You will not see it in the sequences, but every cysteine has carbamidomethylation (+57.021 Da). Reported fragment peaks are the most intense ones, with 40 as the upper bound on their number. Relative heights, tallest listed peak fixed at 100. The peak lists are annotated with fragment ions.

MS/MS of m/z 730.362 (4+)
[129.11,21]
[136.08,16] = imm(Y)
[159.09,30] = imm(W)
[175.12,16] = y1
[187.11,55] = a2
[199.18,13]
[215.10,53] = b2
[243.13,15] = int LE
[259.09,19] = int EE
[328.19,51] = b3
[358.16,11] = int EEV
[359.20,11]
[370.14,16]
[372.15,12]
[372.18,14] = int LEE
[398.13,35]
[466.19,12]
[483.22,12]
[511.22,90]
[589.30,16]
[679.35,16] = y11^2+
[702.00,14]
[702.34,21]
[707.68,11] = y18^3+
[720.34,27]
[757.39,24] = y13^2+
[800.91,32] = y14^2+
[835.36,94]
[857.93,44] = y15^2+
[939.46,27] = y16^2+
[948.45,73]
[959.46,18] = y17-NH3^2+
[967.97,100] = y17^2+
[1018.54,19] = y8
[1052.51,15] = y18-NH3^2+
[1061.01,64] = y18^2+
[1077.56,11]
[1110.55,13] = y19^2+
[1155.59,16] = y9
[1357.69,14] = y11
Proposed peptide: DVLLEEVWGYNSGVTTHTLETHVYR
Posterior probability: 99%
Could also be: none
Mods: none; Cleavages seen: 13 of 24; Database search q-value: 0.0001; From protein: Two-component response regulator protein (RHE_CH03968, Q2K373); Location: 177-201; Stretches of unproven order: D1-V2, L4-E6, G13-V14, T18-Y24

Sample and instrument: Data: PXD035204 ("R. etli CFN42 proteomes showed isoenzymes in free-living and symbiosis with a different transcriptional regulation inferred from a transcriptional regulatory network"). The analysed material came from Rhizobium etli CFN 42. The sample: strain: CFN42; material: free-living cells; setting: free-living culture; time: 6 h growth; medium: minimal medium with ammonium chloride and succinate. Proteins were cut into peptides with trypsin. Setup: LTQ, HCD.